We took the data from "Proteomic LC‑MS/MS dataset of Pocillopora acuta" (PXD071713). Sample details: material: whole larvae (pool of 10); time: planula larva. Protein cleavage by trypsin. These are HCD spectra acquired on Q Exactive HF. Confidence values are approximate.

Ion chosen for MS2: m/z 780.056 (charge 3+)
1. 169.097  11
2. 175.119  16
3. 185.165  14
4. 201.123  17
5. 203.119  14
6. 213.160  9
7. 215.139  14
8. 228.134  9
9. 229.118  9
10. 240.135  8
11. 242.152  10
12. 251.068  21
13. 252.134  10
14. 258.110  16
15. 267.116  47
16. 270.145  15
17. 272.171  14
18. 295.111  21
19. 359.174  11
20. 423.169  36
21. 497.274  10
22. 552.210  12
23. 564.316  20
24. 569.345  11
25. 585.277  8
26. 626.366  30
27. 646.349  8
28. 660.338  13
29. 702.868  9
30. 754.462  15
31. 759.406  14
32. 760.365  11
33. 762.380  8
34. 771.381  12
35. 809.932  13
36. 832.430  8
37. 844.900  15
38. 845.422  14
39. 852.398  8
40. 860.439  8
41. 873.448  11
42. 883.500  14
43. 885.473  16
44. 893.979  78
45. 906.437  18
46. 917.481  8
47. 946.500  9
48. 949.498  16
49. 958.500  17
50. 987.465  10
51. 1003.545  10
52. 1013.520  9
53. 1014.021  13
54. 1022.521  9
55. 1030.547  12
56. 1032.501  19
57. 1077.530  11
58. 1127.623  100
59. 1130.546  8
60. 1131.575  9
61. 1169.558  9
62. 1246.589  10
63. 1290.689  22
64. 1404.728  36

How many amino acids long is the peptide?
The peptide has 20 residues.

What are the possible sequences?
M[+15.9949]FQEPATINYPFEKGPLSPR, 99%

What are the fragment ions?
169.10 → internal-PA
175.12 → y1
201.12 → internal-LS
215.14 → internal-TI
228.13 → y4-NH3 2+
252.13 → internal-PAT-H2O
258.11 → internal-QE
267.12 → a2
270.15 → internal-PAT
272.17 → y2
295.11 → b2
359.17 → b3-CH4SO
423.17 → b3
497.27 → internal-PATIN
552.21 → b4
564.32 → y10 2+
569.35 → y5
626.37 → y6
660.34 → internal-PATINY
702.87 → y12 2+
754.46 → y7
759.41 → y13 2+
809.93 → y14 2+
883.50 → y8
885.47 → y16-NH3 2+
893.98 → y16 2+
949.50 → y17-H2O 2+
958.50 → y17 2+
1013.52 → y18-H2O 2+
1014.02 → y18-NH3 2+
1022.52 → y18 2+
1127.62 → y10
1290.69 → y11
1404.73 → y12